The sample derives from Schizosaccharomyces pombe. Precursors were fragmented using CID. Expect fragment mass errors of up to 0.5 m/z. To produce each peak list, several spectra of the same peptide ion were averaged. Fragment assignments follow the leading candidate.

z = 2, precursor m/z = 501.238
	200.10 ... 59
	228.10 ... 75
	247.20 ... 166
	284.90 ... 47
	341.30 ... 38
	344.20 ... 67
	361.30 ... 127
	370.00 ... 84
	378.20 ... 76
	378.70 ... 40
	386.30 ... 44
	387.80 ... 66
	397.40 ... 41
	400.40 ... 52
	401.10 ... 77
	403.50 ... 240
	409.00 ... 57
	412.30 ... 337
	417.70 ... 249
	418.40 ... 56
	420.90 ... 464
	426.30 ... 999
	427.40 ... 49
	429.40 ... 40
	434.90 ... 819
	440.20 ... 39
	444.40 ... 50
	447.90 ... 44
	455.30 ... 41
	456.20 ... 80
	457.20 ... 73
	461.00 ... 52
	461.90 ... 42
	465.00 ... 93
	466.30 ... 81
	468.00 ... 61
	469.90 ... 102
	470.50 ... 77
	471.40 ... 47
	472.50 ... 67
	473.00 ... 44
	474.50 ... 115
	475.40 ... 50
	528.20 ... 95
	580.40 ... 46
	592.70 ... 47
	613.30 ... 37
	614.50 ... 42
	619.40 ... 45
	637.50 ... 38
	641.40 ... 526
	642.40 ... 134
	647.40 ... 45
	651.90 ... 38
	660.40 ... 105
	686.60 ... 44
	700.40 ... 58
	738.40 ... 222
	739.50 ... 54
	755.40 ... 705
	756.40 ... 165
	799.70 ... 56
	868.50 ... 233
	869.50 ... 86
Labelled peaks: 247.20 y_2; 361.30 y_3; 474.50 y_4; 528.20 b_4; 641.40 b_5; 755.40 b_6; 868.50 b_7; 434.90 b_7²⁺; 344.20 y_3-NH3; 700.40 y_6-NH3; 738.40 b_6-NH3; 475.40 y_4 M+1; 642.40 b_5 M+1; 739.50 b_6-NH3 M+1; 756.40 b_6 M+1; 869.50 b_7 M+1
Proposed peptide: FHDQINLD [99%]
Modified residues: none
Formula: C44H64N12O15
Calculated mass: 1000.4614 Da
Explained intensity: 43%
Protein: Probable prefoldin subunit 4 (SPAC227.05, Q9UTD4)
Residues: 116-123
Species: Schizosaccharomyces pombe